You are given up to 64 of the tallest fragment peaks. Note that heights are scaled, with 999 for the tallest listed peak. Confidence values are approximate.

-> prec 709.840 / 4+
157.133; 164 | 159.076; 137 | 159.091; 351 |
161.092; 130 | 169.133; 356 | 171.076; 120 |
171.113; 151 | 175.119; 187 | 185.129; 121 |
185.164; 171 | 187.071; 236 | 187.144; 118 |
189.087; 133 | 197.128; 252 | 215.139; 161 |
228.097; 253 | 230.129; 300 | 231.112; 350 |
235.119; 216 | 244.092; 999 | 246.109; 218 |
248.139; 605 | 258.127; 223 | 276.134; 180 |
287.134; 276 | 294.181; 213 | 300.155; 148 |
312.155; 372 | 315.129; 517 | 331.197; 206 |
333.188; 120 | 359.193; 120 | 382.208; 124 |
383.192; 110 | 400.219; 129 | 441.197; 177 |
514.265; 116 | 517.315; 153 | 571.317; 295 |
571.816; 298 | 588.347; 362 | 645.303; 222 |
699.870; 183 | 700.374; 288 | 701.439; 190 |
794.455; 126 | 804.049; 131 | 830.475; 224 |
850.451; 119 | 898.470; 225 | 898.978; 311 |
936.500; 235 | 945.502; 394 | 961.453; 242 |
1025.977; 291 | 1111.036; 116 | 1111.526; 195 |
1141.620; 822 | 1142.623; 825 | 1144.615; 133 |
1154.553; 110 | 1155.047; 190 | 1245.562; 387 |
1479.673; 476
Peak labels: 244.092 is b(3), 315.129 is b(4), 1479.673 is y(12), 1245.562 is y(10), 159.091 is W immonium, 1025.977 is y(17)++, 287.134 is a(4), 228.097 is int(TSG-H2O), 961.453 is y(16)++, 645.303 is y(5), 246.109 is int(TSG), 294.181 is y(2), 1155.047 is y(20)++ M+1, 300.155 is int(DAI), 359.193 is int(ITSG), 514.265 is y(4), 1111.036 is y(19)++, 1154.553 is y(20)++
Proposed peptides:
#1 GADAITSGIEGAWKPHPTTWDMGYFK | 90%
Formula: C130H186N32O38S; Theoretical neutral mass: 2835.3327 Da; Backbone bonds with an ion: 11 of 25; Protein: Catalase-peroxidase (katG, Q5LLG6); Residues whose order the peaks leave open: G1-D3, I5-T6, G8-I9, G11-K14, P15-H16, P17-D21, G23-Y24, F25-K26

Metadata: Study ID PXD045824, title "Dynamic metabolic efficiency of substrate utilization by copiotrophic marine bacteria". Species in the dataset: Alteromonas macleodii and Ruegeria pomeroyi DSS-3. The sample: strain: DSS-3; material: cells; medium: glucose + acetate. Digestion was done with trypsin. The experiment used Orbitrap Fusion as its mass spectrometer.